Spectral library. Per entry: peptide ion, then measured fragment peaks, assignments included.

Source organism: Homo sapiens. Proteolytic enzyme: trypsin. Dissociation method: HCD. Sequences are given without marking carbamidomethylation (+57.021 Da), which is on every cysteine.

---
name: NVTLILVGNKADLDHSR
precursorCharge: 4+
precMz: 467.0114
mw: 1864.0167
ions:
- [127.0868, 12]
- [129.1025, 7]
- [141.1023, 16]
- [169.0973, 20]
- [175.1190, 4, "y1"]
- [185.1649, 7, "internal-LV-CO"]
- [186.1239, 100, "a2"]
- [187.1440, 64, "internal-TL-CO"]
- [197.0923, 2, "b2-NH3"]
- [199.1806, 22, "internal-LI-CO"]
- [200.1093, 3, "y3^2+"]
- [213.1598, 3, "internal-LV"]
- [214.1188, 23, "b2"]
- [215.1393, 46, "internal-TL"]
- [226.1187, 4]
- [227.1756, 16, "internal-LI"]
- [260.1970, 3]
- [262.1512, 6, "y2"]
- [281.1127, 3]
- [283.1398, 4]
- [283.2017, 4]
- [296.1968, 8]
- [297.1563, 4, "b3-H2O"]
- [310.2129, 3, "internal-TLI-H2O"]
- [314.1640, 3, "y5^2+"]
- [315.1661, 3, "b3"]
- [324.1917, 9]
- [328.2233, 18, "internal-TLI"]
- [399.2096, 31, "y3"]
- [409.2816, 3]
- [437.2743, 3]
- [441.3074, 5, "internal-TLIL"]
- [442.5717, 2]
- [458.4995, 3]
- [471.2422, 3, "y8^2+"]
- [479.9331, 2, "y13^3+"]
- [480.2694, 3, "y13^3+ isotope"]
- [486.2310, 2]
- [504.2640, 3]
- [514.2380, 8, "y4"]
- [528.2667, 3, "y9^2+"]
- [547.7698, 3, "y10-H2O^2+"]
- [548.2661, 4, "y10-NH3^2+"]
- [551.6434, 2]
- [556.7764, 29, "y10^2+"]
- [597.3034, 3, "y11-H2O^2+"]
- [597.8022, 3, "y11-NH3^2+"]
- [606.3105, 34, "y11^2+"]
- [617.3497, 3]
- [627.3218, 13, "y5"]
- [653.8456, 3, "y12-H2O^2+"]
- [654.3411, 5, "y12-NH3^2+"]
- [662.8525, 34, "y12^2+"]
- [691.4142, 3]
- [698.3833, 3]
- [710.8898, 3]
- [714.3358, 3]
- [719.3947, 31, "y13^2+"]
- [742.3470, 11, "y6"]
- [811.4651, 3]
- [813.3868, 19, "y7"]
- [926.5067, 3]
- [941.4716, 2, "y8"]
- [1112.5392, 3, "y10"]
Confidence in the match: 99%

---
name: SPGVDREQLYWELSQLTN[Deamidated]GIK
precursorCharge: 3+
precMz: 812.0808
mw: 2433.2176
ions:
- [177.1017, 11]
- [205.0966, 35]
- [215.1389, 8, "internal-LT"]
- [216.0988, 12, "internal-SQ"]
- [219.1127, 12]
- [242.1120, 7, "b3"]
- [249.1606, 7]
- [272.1717, 8]
- [276.1338, 58]
- [313.1876, 7]
- [316.1289, 25, "internal-WE"]
- [317.2178, 31, "y3"]
- [369.1799, 7]
- [423.2029, 26]
- [432.2456, 47, "y4"]
- [435.2090, 19, "b8^2+"]
- [448.2334, 7]
- [477.7513, 8]
- [478.2560, 11]
- [491.7504, 26, "b9^2+"]
- [494.2784, 22]
- [533.2923, 52, "y5"]
- [559.2869, 25]
- [573.2811, 8, "b10^2+"]
- [646.3756, 44, "y6"]
- [652.3290, 8]
- [652.8208, 10]
- [661.3240, 9]
- [666.3237, 32, "b11^2+"]
- [722.3411, 7]
- [730.8431, 42, "b12^2+"]
- [757.4078, 10, "y7-NH3"]
- [774.4354, 29, "y7"]
- [789.4002, 9]
- [790.3603, 10]
- [861.4678, 100, "y8"]
- [869.4189, 31, "b8"]
- [936.9139, 10]
- [937.4251, 42]
- [954.4942, 21, "a9"]
- [969.0263, 21]
- [974.5468, 66, "y9"]
- [982.4891, 52, "b9"]
- [1029.9856, 7]
- [1058.5367, 11]
- [1059.5126, 9, "b18^2+"]
- [1100.4905, 53]
- [1101.4933, 76]
- [1102.4780, 37]
- [1103.6068, 43, "y10"]
- [1104.5922, 34]
- [1117.5596, 11, "a10"]
- [1126.0720, 10]
- [1143.5437, 8]
- [1145.5544, 90, "b10"]
- [1147.5474, 30]
- [1199.5558, 21]
- [1200.5487, 22]
- [1289.6718, 30, "y11"]
- [1331.6306, 12, "b11"]
- [1347.6342, 9]
- [1460.6825, 26, "b12"]
- [1461.6844, 28, "b12 isotope"]
- [1944.9222, 7]
Confidence in the match: 99%

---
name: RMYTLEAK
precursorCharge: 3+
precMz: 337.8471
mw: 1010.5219
ions:
- [102.0556, 9, "imm. E"]
- [107.0497, 16]
- [110.0718, 6]
- [112.0874, 6, "imm. R-NH3"]
- [112.1125, 4]
- [119.0496, 4]
- [120.5768, 11]
- [129.1026, 50, "y1-H2O"]
- [130.0865, 34, "y1-NH3"]
- [130.5809, 11]
- [136.0759, 100, "imm. Y"]
- [141.1388, 5]
- [147.1130, 44, "y1"]
- [157.1086, 7]
- [165.0950, 5, "y3-H2O^2+"]
- [173.0925, 6]
- [175.1192, 10]
- [187.1444, 11, "internal-TL-CO"]
- [200.1398, 10, "y2-H2O"]
- [200.1509, 12]
- [201.1238, 3, "y2-NH3"]
- [202.0865, 4]
- [210.5195, 17]
- [215.1392, 10, "internal-TL"]
- [218.1502, 62, "y2"]
- [237.1236, 3]
- [243.1274, 4]
- [243.1343, 11, "internal-LE"]
- [253.6313, 15]
- [260.1542, 22, "a2"]
- [267.6288, 3, "b4-H2O^2+"]
- [271.1225, 5, "b2-NH3"]
- [272.1719, 4]
- [276.1417, 4]
- [276.6337, 6, "b4^2+"]
- [288.1490, 71, "b2"]
- [296.1754, 20]
- [306.1591, 8]
- [310.1727, 34]
- [314.1707, 3, "internal-LEA"]
- [329.1822, 76, "y3-H2O"]
- [331.8442, 11, "precursor-H2O^3+"]
- [347.1924, 29, "y3"]
- [393.1918, 15]
- [394.2326, 6]
- [400.2127, 9]
- [402.2466, 5]
- [423.2173, 39, "a3"]
- [428.2077, 3]
- [451.2124, 76, "b3"]
- [458.2512, 4]
- [460.2769, 44, "y4"]
- [480.2390, 4]
- [507.2394, 3]
- [508.2338, 20]
- [508.2680, 5]
- [524.2657, 16, "a4"]
- [534.2500, 40, "b4-H2O"]
- [543.3143, 5, "y5-H2O"]
- [552.2606, 58, "b4"]
- [561.3251, 18, "y5"]
- [647.3343, 7, "b5-H2O"]
- [665.3440, 6, "b5"]
- [776.3748, 3, "b6-H2O"]
Confidence in the match: 99%

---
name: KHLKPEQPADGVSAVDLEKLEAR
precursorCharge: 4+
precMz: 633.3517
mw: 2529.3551
ions:
- [110.0724, 23, "imm. H"]
- [120.0813, 13]
- [127.0874, 14, "b3^3+"]
- [129.1032, 78]
- [136.0768, 18]
- [155.0823, 22]
- [186.0884, 26]
- [199.1090, 11]
- [226.1199, 34]
- [227.1040, 24]
- [231.1252, 25]
- [244.0937, 11, "internal-ADG"]
- [246.1575, 32, "y2"]
- [251.1519, 17]
- [268.1677, 12]
- [284.1260, 11, "internal-PAD"]
- [294.1832, 13, "b5-NH3^2+"]
- [315.1323, 53]
- [355.1628, 15, "internal-PEQ"]
- [379.2470, 25, "b3"]
- [423.2435, 14]
- [428.2169, 13]
- [429.7581, 12, "y7^2+"]
- [431.2535, 11, "b7^2+"]
- [488.2851, 16, "y4"]
- [557.2996, 28, "y16^3+"]
- [558.2930, 11, "b16^3+"]
- [601.3253, 21, "b11^2+"]
- [601.5764, 33]
- [615.8424, 33, "y11^2+"]
- [616.3785, 19, "y5"]
- [621.8698, 50]
- [622.3690, 63]
- [625.3556, 19]
- [625.8572, 100]
- [629.0813, 16]
- [629.3405, 15]
- [635.0093, 12]
- [685.3674, 11, "b13-H2O^2+"]
- [693.8909, 15, "y13^2+"]
- [694.3881, 25, "y13^2+ isotope"]
- [718.3765, 11]
- [732.8772, 16]
- [733.1306, 15]
- [733.3891, 15]
- [734.4232, 16]
- [738.4107, 22]
- [745.4262, 20, "y6"]
- [751.3989, 37, "y14^2+"]
- [753.3904, 20]
- [786.9224, 21, "y15^2+"]
- [787.4067, 23]
- [801.4244, 10, "y22^3+"]
- [835.4473, 45, "y16^2+"]
- [835.9495, 51, "y16^2+ isotope"]
- [837.4349, 11]
- [858.5068, 14, "y7"]
- [861.5035, 19, "b7"]
- [949.5517, 14]
- [957.5291, 15]
- [973.5406, 40, "y8"]
- [1072.6023, 11, "y9"]
- [1230.6704, 21, "y11"]
- [1250.7112, 12]
Confidence in the match: 99%